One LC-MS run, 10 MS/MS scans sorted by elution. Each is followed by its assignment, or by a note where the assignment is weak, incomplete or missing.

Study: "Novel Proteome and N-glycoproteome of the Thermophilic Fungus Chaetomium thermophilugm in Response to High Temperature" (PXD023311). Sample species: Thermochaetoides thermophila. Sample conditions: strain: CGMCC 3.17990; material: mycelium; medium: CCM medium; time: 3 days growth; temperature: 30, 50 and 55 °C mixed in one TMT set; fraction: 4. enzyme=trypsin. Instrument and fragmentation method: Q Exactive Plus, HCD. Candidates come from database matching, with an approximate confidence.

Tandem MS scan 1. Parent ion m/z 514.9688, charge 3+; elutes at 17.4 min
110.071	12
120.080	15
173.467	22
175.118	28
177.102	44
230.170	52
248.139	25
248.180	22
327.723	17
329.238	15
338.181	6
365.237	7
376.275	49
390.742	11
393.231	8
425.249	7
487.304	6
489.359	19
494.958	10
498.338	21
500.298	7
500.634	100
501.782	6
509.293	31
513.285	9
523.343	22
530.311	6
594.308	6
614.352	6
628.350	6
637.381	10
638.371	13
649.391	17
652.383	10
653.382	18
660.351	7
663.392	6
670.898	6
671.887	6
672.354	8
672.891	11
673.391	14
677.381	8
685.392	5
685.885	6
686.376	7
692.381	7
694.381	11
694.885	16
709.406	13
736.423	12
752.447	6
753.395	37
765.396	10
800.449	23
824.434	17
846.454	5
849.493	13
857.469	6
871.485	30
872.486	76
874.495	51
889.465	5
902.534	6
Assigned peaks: 872.486: y6-H2O, 230.170: tag ion, 376.275: y1, 523.343: b3, 489.359: y2, 653.382: b4 13C, 649.391: y3, 329.238: b1, 709.406: b5, 736.423: y4, 652.383: b4
Sequence: (+229.16)-VPPEGPSC(+57.02)LK(+229.16) via the M+1 peak
Confidence: 90%
Also possible: none
PTMs: a TMT 6/10/11-plex tag on the N-terminus, carbamidomethylation on C8 and a TMT 6/10/11-plex tag on K10; Calculated monoisotopic mass: 1540.8689 Da; Bonds covered: 8 of 9; From protein: Phospho-2-dehydro-3-deoxyheptonate aldolase (CTHT_0044960, G0S988); Position in protein: 319-328; Protein's organism: Chaetomium thermophilum; Order not shown by the fragments: none

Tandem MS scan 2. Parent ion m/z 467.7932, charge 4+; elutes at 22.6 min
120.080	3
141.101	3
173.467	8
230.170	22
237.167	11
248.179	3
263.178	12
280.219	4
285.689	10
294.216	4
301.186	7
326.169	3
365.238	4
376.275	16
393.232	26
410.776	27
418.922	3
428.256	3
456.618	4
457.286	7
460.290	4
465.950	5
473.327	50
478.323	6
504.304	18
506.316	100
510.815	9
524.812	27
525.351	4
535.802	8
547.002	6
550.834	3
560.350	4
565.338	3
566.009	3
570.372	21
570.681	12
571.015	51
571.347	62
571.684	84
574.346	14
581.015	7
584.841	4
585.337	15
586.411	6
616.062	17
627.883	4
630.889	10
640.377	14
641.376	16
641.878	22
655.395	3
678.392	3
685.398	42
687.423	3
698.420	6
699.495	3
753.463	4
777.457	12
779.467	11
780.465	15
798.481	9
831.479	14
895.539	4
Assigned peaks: 473.327: y2, 641.878: b7(2+), 230.170: tag ion, 376.275: y1, 641.376: y9(2+), 585.337: b6(2+), 237.167: y2(2+), 535.802: b5(2+), 586.411: y3, 698.420: b8(2+), 460.290: b4(2+), 294.216: b1(2+), 699.495: y4, 120.080: imm F
Sequence: (+229.16)-K(+229.16)FANEVILPK(+229.16) + a sodium ion in place of a proton (+21.982 Da) (site open)
Confidence: 90%
Also possible: none
From protein: Short/branched chain specific acyl-CoA dehydrogenase, mitochondrial (CTHT_0037110, G0S7P9); Position in protein: 71-80; Protein's organism: Chaetomium thermophilum

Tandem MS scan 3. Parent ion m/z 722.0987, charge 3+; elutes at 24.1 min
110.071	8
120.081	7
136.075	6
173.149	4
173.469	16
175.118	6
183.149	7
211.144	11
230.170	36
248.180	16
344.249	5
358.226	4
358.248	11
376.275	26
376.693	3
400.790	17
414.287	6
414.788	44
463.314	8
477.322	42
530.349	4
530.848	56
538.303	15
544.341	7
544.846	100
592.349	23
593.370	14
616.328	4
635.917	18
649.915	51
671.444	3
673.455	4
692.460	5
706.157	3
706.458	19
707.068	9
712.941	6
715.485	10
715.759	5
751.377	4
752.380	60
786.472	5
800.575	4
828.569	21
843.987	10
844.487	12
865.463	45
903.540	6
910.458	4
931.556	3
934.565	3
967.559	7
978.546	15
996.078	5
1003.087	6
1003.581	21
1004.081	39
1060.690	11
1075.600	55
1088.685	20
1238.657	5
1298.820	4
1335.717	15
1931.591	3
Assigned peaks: 544.846: b5(2+), 752.380: y4, 1075.600: y7, 649.915: b7(2+), 865.463: y5, 414.788: b3(2+), 477.322: y2, 230.170: tag ion, 376.275: y1, 592.349: y3, 828.569: b3, 1088.685: b5, 706.458: b8(2+), 978.546: y6, 1335.717: y9, 538.303: y7(2+), 593.370: b6(2+), 844.487: b10(2+) 13C, 211.144: internal LP, 358.248: b2(2+), 1060.690: a5, 843.987: b10(2+), 715.485: b2, 463.314: b4(2+), 183.149: internal LP-CO, 136.075: imm Y, 903.540: y11(2+), 786.472: b9(2+), 1238.657: y8, 715.759: precursor-H2O(3+), 800.575: a3, 1298.820: b7, 358.226: b1, 376.693: y4(2+)
Sequence: (+229.16)-QK(+229.16)LPYPLLC(+57.02)DTK(+229.16) via the M+1 peak
Confidence: 99%
Also possible: none
PTMs: a TMT 6/10/11-plex tag on the N-terminus, a TMT 6/10/11-plex tag on K2, carbamidomethylation on C9 and a TMT 6/10/11-plex tag on K12; Calculated monoisotopic mass: 2162.2742 Da; Bonds covered: 11 of 11; From protein: thioredoxin-dependent peroxiredoxin (CTHT_0063520, G0SEF1); Position in protein: 154-165; Protein's organism: Chaetomium thermophilum; Order not shown by the fragments: none

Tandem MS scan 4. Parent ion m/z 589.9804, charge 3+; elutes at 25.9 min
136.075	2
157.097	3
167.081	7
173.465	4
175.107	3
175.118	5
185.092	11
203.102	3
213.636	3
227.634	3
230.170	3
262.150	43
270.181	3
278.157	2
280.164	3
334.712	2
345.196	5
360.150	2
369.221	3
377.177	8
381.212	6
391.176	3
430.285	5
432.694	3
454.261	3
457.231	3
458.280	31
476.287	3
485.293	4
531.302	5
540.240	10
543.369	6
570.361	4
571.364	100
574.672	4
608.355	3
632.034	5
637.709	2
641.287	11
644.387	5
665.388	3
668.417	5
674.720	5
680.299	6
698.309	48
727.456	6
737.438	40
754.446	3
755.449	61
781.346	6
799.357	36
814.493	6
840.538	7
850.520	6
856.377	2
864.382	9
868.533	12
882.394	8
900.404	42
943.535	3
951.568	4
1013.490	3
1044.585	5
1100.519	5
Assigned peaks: 571.364: b3, 755.449: b5, 698.309: y6, 262.150: y2, 900.404: y8, 737.438: b5-H2O, 799.357: y7, 458.280: b2, 868.533: b6, 641.287: y5, 185.092: internal PS, 540.240: y4, 882.394: y8-H2O, 377.177: y3, 840.538: a6, 167.081: internal PS-H2O, 781.346: y7-H2O, 727.456: a5, 543.369: a3, 680.299: y6-H2O, 850.520: b6-H2O, 175.118: y1, 345.196: b1, 1100.519: y10, 668.417: b4, 430.285: a2, 951.568: b7-H2O, 175.107: internal TT-CO, 391.176: y7-H2O(2+), 203.102: internal TT, 230.170: tag ion, 1013.490: y9, 157.097: internal PS-CO, 136.075: imm Y, 360.150: y3-NH3
Sequence: (+229.16)-DLLPSITTGTYN(+0.98)SR
Confidence: 99%
Also possible: none
PTMs: a TMT 6/10/11-plex tag on the N-terminus and deamidation on N12; Calculated monoisotopic mass: 1766.9253 Da; Bonds covered: 13 of 13; From protein: Glucoamylase (CTHT_0002240, G0RZA2); Position in protein: 424-437; Protein's organism: Chaetomium thermophilum; Order not shown by the fragments: none

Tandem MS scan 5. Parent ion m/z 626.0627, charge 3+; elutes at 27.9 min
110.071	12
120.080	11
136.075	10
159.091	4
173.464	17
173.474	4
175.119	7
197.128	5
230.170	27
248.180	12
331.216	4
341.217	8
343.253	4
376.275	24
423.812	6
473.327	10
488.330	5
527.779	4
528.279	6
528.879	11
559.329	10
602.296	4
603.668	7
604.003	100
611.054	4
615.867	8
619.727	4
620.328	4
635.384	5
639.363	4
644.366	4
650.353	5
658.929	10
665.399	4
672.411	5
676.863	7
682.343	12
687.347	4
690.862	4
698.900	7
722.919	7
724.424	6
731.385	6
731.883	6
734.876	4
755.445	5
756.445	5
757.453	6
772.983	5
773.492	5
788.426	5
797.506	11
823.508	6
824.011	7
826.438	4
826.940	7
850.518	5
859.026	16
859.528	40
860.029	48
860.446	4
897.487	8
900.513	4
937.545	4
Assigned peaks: 230.170: tag ion, 376.275: y1, 658.929: y7(2+), 559.329: b3, 423.812: y3(2+), 488.330: y4(2+), 773.492: y9(2+) 13C, 772.983: y9(2+), 672.411: b4, 331.216: b1, 619.727: precursor-H2O(3+), 900.513: b6
Sequence: (+229.16)-TLDIVEELK(+229.16)K(+229.16) via the M+1 peak
Confidence: 65%
Also possible: none

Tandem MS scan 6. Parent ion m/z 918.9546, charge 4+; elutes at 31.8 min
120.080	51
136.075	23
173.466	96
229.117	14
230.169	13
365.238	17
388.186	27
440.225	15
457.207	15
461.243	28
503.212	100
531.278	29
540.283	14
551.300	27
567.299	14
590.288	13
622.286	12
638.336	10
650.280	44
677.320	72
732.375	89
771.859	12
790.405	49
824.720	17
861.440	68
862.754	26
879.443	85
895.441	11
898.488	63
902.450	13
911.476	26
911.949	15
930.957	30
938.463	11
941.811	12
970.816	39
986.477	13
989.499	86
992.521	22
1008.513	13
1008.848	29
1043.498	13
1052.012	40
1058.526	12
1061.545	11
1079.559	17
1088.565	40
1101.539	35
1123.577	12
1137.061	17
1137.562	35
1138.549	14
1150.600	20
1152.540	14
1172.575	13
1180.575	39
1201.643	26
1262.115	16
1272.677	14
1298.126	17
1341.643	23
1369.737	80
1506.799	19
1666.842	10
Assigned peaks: 732.375: b4, 989.499: y9, 879.443: b5, 1369.737: y13, 677.320: y6, 861.440: y8, 120.080: imm F, 790.405: y7, 1052.012: y19(2+), 1088.565: y10, 1180.575: y22(2+), 1137.562: y21(2+) 13C, 1101.539: y20(2+), 930.957: y17(2+), 461.243: y4, 1201.643: y11, 136.075: imm Y, 992.521: b6, 1150.600: b8, 1506.799: y14, 1137.061: y21(2+), 824.720: b20(3+), 1079.559: b7, 1262.115: y23(2+), 229.117: internal LD, 1272.677: y12, 1152.540: b18(2+), 902.450: y16(2+), 230.169: tag ion, 1043.498: y19-NH3(2+), 986.477: y18-NH3(2+), 590.288: y5, 895.441: b22(3+), 1061.545: b7-H2O, 1666.842: y15
Sequence: (+229.16)-Q(-17.03)YLDFLSAYSAVNQGHC(+57.02)HPALVQALSEQASR
Confidence: 70%
Also possible: none

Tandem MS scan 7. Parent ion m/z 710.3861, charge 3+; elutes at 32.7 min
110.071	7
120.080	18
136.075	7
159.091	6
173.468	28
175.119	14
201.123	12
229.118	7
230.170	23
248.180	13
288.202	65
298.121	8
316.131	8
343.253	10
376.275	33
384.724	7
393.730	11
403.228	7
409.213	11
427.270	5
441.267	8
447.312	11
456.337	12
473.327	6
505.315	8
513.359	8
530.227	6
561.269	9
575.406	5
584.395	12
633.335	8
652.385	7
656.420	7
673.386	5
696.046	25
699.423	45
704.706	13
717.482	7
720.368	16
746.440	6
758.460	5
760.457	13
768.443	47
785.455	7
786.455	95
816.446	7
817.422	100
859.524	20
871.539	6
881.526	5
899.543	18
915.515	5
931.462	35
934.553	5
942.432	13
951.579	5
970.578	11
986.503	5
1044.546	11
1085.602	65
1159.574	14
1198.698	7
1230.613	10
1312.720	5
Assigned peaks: 817.422: y7, 786.455: b6, 1085.602: b9, 288.202: y2, 768.443: b6-H2O, 699.423: b5, 931.462: y8, 230.170: tag ion, 899.543: b7, 720.368: y6, 175.119: y1, 1159.574: y10, 704.706: precursor-NH3(3+), 584.395: b4, 456.337: b2, 201.123: internal SI, 409.213: y7(2+), 970.578: b8, 1044.546: y9, 1230.613: y11, 343.253: b1, 316.131: internal PSM, 298.121: internal PSM-H2O, 513.359: b3, 633.335: y5, 403.228: y3, 229.118: internal DL, 871.539: a7, 530.227: internal PSMVD, 881.526: b7-H2O, 1312.720: b11, 758.460: a6
Sequence: (+229.16)-LIGAN(+0.98)SIADLNPSMVDIR
Confidence: 99%
Also possible: none
PTMs: a TMT 6/10/11-plex tag on the N-terminus and deamidation on N5; Calculated monoisotopic mass: 2128.1401 Da; Bonds covered: 16 of 17; From protein: L-lactate dehydrogenase (cytochrome) (CTHT_0032370, G0S561); Position in protein: 445-462; Protein's organism: Chaetomium thermophilum; Order not shown by the fragments: M14-V15

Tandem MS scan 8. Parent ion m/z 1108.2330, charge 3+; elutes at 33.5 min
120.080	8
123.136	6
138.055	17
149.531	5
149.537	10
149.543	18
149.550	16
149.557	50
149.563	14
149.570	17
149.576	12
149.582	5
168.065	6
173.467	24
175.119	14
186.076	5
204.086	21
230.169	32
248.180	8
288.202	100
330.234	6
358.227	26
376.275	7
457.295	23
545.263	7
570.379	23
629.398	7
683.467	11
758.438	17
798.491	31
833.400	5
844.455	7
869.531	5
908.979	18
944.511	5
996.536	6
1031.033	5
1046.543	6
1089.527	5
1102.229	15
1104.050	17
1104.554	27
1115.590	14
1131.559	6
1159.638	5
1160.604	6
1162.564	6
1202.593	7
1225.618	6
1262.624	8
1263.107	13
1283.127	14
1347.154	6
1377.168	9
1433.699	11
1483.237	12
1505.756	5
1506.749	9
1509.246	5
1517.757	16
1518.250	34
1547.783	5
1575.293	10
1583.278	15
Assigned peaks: 288.202: y2, 1518.250: b22(2+) 13C, 230.169: tag ion, 798.491: b5, 1104.554: y16(2+) 13C, 358.227: b1, 457.295: b2, 570.379: b3, 908.979: y13(2+), 758.438: y6, 1104.050: y16(2+), 1517.757: b22(2+), 1102.229: precursor-NH3(3+), 175.119: y1, 1115.590: b8, 683.467: b4, 1506.749: b11 13C, 1262.624: y19(2+), 120.080: imm F, 629.398: y5, 844.455: y12(2+), 1202.593: y10, 330.234: a1, 1160.604: b16(2+), 1131.559: y9, 996.536: b13(2+), 1347.154: b19(2+), 1505.756: b11, 869.531: b6, 1509.246: b22-NH3(2+)
Sequence: (+229.16)-QVLLDAMDFQDEK(+229.16)QAEEDELLDLR via the M+1 peak
Confidence: 95%
Also possible: none
PTMs: a TMT 6/10/11-plex tag on the N-terminus and a TMT 6/10/11-plex tag on K13; Calculated monoisotopic mass: 3320.6852 Da; Bonds covered: 17 of 23; From protein: Actin cytoskeleton-regulatory complex protein PAN1 (CTHT_0023240, G0S4R3); Position in protein: 632-655; Protein's organism: Chaetomium thermophilum; Order not shown by the fragments: M7-D8, F9-D11, E17-D18, L20-D22

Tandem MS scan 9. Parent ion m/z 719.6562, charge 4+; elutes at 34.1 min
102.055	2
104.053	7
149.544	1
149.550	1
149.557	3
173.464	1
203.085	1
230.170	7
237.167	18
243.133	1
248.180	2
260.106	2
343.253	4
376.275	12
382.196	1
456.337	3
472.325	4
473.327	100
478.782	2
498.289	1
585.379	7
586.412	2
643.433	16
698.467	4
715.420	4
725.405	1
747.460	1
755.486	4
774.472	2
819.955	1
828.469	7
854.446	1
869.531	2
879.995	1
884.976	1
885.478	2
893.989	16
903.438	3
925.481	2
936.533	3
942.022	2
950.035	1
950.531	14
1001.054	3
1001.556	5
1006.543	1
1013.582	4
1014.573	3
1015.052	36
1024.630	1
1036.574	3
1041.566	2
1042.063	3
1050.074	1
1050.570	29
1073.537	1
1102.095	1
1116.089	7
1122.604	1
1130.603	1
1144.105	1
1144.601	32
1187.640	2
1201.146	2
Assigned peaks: 473.327: y2, 1015.052: b16(2+), 1144.601: b19(2+), 1050.570: b17(2+), 237.167: y2(2+), 643.433: y4, 893.989: b14(2+), 950.531: b15(2+), 376.275: y1, 1116.089: b18(2+), 585.379: b3, 828.469: b13(2+), 104.053: imm M, 230.170: tag ion, 1013.582: b8, 698.467: b4, 715.420: b11(2+), 343.253: b1, 755.486: b5, 456.337: b2, 1042.063: b17-NH3(2+), 885.478: b14-NH3(2+), 774.472: y5, 102.055: imm E, 869.531: b6, 1041.566: b17-H2O(2+), 260.106: internal AMG, 586.412: y3, 942.022: b15-NH3(2+), 1201.146: b20(2+), 1006.543: b16-NH3(2+), 203.085: internal AM, 819.955: b13-NH3(2+), 243.133: internal IE, 884.976: b14-H2O(2+)
Sequence: (+229.16)-LIEIGNSGIFRPEMLEAMGLPK(+229.16) via the M+2 peak
Confidence: 99%
Also possible: none
PTMs: a TMT 6/10/11-plex tag on the N-terminus and a TMT 6/10/11-plex tag on K22; Calculated monoisotopic mass: 2872.5960 Da; Bonds covered: 17 of 21; From protein: Phenylalanine--tRNA ligase alpha subunit (CTHT_0027130, G0S6W7); Position in protein: 423-444; Protein's organism: Chaetomium thermophilum; Order not shown by the fragments: S7-G8, I9-R11, P12-E13

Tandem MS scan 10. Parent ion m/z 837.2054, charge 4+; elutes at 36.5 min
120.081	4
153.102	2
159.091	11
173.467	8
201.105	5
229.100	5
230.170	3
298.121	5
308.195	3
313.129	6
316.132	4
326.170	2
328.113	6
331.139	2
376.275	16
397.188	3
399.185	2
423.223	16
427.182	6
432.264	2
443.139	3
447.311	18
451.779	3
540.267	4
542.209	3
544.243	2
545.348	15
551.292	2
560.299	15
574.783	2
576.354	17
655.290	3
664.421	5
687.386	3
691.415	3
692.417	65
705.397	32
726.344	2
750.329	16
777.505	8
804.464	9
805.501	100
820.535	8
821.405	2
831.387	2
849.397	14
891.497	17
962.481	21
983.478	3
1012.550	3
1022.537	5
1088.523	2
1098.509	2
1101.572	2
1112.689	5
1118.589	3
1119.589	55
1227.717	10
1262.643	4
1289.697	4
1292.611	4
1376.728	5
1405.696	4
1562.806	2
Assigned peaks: 805.501: b5, 692.417: b4, 1119.589: y8, 705.397: y4, 447.311: y2, 891.497: y6, 576.354: y3, 376.275: y1, 423.223: internal PPID, 560.299: y8(2+), 545.348: b3, 159.091: imm W, 1227.717: b9, 804.464: y5, 777.505: a5, 328.113: internal DPD, 427.182: internal PDDV, 229.100: internal PM, 664.421: a4, 298.121: internal PMS-H2O, 1022.537: y7, 201.105: internal PM-CO, 1376.728: y11, 1112.689: b8, 120.081: imm F, 316.132: internal PMS, 1289.697: y10, 540.267: internal PDDVI, 443.139: internal DPDD, 687.386: y4-H2O, 230.170: tag ion, 308.195: internal IPP, 1101.572: y8-H2O, 544.243: internal PMSVE, 326.170: internal PID, 432.264: b2, 551.292: y8-H2O(2+)
Sequence: (+229.16)-TTLFIPPIDPDDVIW(+15.99)SGLPMSVEEAK(+229.16) via the M+1 peak
Confidence: 60%
Also possible: (+229.16)-TTLFIPPIDP(+15.99)DDVIWSGLPMSVEEAK(+229.16) via the M+1 peak - 30%
From protein: Xaa-Pro aminopeptidase (CTHT_0021370, G0S3I4); Position in protein: 84-109; Protein's organism: Chaetomium thermophilum